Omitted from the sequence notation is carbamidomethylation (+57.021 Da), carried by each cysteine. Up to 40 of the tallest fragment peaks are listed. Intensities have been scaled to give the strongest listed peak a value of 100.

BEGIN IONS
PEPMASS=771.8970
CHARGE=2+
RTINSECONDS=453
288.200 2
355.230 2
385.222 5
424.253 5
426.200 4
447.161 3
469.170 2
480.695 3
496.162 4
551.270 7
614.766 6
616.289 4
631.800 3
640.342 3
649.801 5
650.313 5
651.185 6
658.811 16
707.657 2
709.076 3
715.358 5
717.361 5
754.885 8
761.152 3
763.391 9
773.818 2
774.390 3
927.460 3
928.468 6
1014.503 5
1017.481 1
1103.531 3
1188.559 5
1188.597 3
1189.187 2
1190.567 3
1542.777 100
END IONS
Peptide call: IIQSSSGTETHNIR
Estimated confidence: confident, 99%
PTMs: none
Theoretical neutral mass: 1541.7798 Da
Intensity explained: 69%
Backbone bonds with an ion: 9 of 13
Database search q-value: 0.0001
Protein: ATPase synthesis protein 25, mitochondrial (ATP25, Q03153)
Organism: Saccharomyces cerevisiae
Measured neutral mass: 1541.779 Da
Fragment matches: y2 288.20, b3 355.23, y3-NH3 385.22, b4-H2O 424.25, y10++ 551.27, y5 640.34, y12-H2O++ 649.80, y12++ 658.81, y13++ 715.36, precursor-NH3++ 763.39, b8 774.39, y8 927.46, y9 1014.50, y11 1188.56, precursor 1542.78

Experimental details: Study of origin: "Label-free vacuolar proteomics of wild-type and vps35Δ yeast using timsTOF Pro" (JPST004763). Species sampled: Saccharomyces cerevisiae. Sample details: strain: BY4741; material: isolated vacuoles; genotype: vps35 deletion; time: stationary phase. Peptides were produced with trypsin as the protease. The measurements were made on timsTOF Pro.